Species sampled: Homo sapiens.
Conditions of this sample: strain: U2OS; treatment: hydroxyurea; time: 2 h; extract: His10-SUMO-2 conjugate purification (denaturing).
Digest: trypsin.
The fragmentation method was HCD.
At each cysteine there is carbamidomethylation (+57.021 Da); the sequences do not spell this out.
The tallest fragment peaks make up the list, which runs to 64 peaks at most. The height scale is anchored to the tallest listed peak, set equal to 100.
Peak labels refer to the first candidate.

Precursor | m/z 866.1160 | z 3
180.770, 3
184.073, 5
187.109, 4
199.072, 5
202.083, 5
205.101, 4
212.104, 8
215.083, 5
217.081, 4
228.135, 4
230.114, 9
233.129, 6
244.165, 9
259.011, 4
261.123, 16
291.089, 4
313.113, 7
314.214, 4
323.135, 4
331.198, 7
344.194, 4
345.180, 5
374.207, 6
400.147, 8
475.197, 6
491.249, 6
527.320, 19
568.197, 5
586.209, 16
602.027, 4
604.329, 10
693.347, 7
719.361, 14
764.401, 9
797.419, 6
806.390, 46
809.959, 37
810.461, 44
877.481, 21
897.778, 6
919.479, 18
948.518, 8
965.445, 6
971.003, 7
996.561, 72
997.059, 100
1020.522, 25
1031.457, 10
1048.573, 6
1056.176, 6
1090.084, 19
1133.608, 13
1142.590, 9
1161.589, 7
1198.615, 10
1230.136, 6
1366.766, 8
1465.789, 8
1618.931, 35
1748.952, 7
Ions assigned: 184.073 b3-H2O; 202.083 b3; 244.165 y2; 313.113 b4-H2O; 331.198 y3; 374.207 int. PYI; 400.147 b5-H2O; 527.320 y5; 586.209 b7-H2O; 809.959 y14++; 810.461 y14++ 13C; 996.561 y17++; 997.059 y17++ 13C
Match: GGSESGEPYIPGVFFRQFLPVSPK via the M+1 peak
Conf.: likely, 75%
Could also be: GGSESGEPYIPGVFFRQ[Deamidated]FLPVSPK (long shot, 15%)
The extra dalton could be deamidation or an isotope peak.
Protein: Ribosome assembly protein METTL17, mitochondrial (METTL17, Q9H7H0)
Position in protein: 233-256
Protein's organism: Homo sapiens